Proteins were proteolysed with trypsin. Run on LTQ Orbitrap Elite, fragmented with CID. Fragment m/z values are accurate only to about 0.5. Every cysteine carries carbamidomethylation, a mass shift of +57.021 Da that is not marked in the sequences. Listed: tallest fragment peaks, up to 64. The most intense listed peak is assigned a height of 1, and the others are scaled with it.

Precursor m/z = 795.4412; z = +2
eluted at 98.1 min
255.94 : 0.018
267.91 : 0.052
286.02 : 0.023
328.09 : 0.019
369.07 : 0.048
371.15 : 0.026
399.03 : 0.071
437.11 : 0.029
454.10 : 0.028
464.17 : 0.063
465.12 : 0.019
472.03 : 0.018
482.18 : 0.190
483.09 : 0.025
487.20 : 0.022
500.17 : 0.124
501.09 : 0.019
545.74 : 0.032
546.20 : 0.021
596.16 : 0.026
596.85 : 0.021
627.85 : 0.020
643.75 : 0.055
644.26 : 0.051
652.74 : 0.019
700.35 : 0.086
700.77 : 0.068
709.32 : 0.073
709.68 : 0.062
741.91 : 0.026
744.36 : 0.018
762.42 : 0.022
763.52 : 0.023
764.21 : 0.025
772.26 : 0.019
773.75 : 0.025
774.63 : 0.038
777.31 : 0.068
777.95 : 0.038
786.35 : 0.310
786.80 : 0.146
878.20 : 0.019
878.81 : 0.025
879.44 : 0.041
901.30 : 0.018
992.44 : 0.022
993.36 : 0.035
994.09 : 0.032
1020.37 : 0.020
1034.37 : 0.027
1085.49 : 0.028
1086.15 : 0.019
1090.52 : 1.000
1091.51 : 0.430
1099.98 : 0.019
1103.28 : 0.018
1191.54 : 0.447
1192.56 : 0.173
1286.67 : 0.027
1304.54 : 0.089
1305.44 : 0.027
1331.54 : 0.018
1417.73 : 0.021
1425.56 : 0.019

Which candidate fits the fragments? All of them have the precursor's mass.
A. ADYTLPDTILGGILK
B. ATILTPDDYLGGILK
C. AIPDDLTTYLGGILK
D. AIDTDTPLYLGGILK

Choice B (ATILTPDDYLGGILK). Ion matches (b and y): 3 for A, 16 for B, 5 for C and 3 for D.

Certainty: 99%
Fragment matches: [(286.02, "b3"), (371.15, "a4"), (399.03, "b4"), (482.18, "b5-H2O"), (483.09, "b5-H2O M+1"), (487.20, "y5"), (500.17, "b5"), (501.09, "b5 M+1"), (545.74, "y10²⁺"), (596.16, "y11²⁺"), (700.35, "y13-H2O²⁺"), (709.32, "y13²⁺"), (786.35, "precursor-H2O²⁺"), (993.36, "y9"), (1085.49, "b10-H2O"), (1090.52, "y10"), (1091.51, "y10 M+1"), (1191.54, "y11"), (1192.56, "y11 M+1"), (1286.67, "y12-H2O"), (1304.54, "y12"), (1305.44, "y12 M+1"), (1417.73, "y13")]